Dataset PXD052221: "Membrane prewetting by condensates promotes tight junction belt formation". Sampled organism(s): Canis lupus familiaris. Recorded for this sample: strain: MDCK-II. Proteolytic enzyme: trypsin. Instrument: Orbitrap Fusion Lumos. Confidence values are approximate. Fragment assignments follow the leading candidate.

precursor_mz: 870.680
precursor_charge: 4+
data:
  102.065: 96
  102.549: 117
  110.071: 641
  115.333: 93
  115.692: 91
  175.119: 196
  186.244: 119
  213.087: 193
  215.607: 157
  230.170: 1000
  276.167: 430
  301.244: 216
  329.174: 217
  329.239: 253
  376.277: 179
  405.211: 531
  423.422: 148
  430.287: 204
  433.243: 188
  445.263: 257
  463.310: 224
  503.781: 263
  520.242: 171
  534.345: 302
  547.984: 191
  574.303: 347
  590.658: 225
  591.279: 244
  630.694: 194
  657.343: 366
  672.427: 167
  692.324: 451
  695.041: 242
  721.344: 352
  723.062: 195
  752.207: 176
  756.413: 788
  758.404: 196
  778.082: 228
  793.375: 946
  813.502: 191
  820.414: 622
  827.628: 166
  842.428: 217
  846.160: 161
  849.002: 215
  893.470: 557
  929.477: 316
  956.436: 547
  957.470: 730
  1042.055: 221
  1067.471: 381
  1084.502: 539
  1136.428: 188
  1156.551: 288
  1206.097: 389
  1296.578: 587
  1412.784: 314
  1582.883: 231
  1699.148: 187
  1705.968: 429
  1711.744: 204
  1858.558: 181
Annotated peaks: 175.119 -> y1 +R; 276.167 -> y2 +T; 405.211 -> y3 +E; 520.242 -> y4 +D; 591.279 -> y5 +A; 692.324 -> y6 +T; 793.375 -> y7 +T; 956.436 -> y8 +Y; 1084.502 -> y9 +Q; 1296.578 -> y11 +PD; 445.263 -> b2 +(+229.16)-SQ; 574.303 -> b3 +E; 721.344 -> b4 +M(+15.99); 820.414 -> b5 +V; 957.470 -> b6 +H; 590.658 -> b11+++; 1042.055 -> b14++ +PSE; 695.041 -> b14+++; 1067.471 -> y9-NH3; 657.343 -> b4-CH4SO; 756.413 -> b5-CH4SO; 893.470 -> b6-CH4SO; 1705.968 -> b11-CH4SO; 929.477 -> a6; 213.087 -> internal PD; 110.071 -> Imm-H; 230.170 -> cleaved tag
Ranking:
1. (+229.16)-SQEM(+15.99)VHLVNK(+229.16)EPSETPDQYTTADETR (almost certain)
Elemental formula: C141[13C]8H237N37[15N]2O54S
Calculated monoisotopic mass: 3478.6928 Da
Share of listed intensity explained: 63%
Bonds covered: 17 of 25
Protein: CD44 antigen (CD44, Q28284)
Residues: 320-345
Organism: Canis lupus
Observed mass: 3478.691 Da
Order not shown by the fragments: S1-Q2, L7-E11, P12-E14, P16-D17